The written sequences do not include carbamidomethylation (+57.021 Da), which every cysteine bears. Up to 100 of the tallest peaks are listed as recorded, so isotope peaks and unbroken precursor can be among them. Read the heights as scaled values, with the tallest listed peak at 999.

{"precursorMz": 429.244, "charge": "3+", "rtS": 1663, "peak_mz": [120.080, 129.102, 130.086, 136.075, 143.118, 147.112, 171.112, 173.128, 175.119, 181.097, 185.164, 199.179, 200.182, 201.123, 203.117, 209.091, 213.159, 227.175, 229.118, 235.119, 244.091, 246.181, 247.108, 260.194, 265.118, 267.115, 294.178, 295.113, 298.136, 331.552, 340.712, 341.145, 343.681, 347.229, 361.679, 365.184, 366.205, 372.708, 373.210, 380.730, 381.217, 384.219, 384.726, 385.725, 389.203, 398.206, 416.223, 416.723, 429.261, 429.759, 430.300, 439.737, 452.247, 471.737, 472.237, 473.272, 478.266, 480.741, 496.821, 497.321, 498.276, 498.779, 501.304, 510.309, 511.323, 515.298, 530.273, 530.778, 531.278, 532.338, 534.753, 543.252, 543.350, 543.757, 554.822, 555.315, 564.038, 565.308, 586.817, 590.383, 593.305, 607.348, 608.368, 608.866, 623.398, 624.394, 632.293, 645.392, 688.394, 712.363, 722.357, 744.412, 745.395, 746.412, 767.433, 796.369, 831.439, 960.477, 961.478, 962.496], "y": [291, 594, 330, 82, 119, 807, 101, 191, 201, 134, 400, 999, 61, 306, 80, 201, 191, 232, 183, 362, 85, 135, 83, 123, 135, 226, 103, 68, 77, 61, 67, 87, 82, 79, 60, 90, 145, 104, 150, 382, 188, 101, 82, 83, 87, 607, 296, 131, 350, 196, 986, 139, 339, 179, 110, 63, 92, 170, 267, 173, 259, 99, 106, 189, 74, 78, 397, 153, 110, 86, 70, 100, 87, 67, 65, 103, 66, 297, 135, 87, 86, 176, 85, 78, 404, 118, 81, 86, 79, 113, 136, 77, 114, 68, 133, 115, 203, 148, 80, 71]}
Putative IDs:
- LLVESHM[Oxidation]ITVK [confident]
Molecular formula: C57H100N14O17S; Explained intensity: 35%; Bonds covered: 9 of 10; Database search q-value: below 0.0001; Residues the ladder does not order: M7-I8
Annotation: y1-H2O = 129.10; y1-NH3 = 130.09; y1 = 147.11; a2 = 199.18; a2 13C = 200.18; b2 = 227.18; y2 = 246.18; y3 = 347.23; y6++ = 372.71; y7++ = 416.22; y7++ 13C = 416.72; y8-H2O++ = 471.74; y8-H2O++ 13C = 472.24; y8++ = 480.74; y9-CH4SO++ = 498.28; y9-CH4SO++ 13C = 498.78; y9++ = 530.27; y9++ 13C = 530.78; y9++ 13C2 = 531.28; y5-CH4SO = 543.35; y10-CH4SO++ = 554.82; y10++ = 586.82; y5 = 607.35; y6 = 744.41; y7 = 831.44; y8 = 960.48; y8 13C = 961.48

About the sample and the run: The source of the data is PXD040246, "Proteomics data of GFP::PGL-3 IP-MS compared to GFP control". Taxonomy: Caenorhabditis elegans. Recorded for this sample: material: embryos; treatment: heat stress (26 °C); extract: GFP-Trap immunoprecipitation. Cleavage enzyme: trypsin. Data were collected with HCD fragmentation on Orbitrap Exploris 480.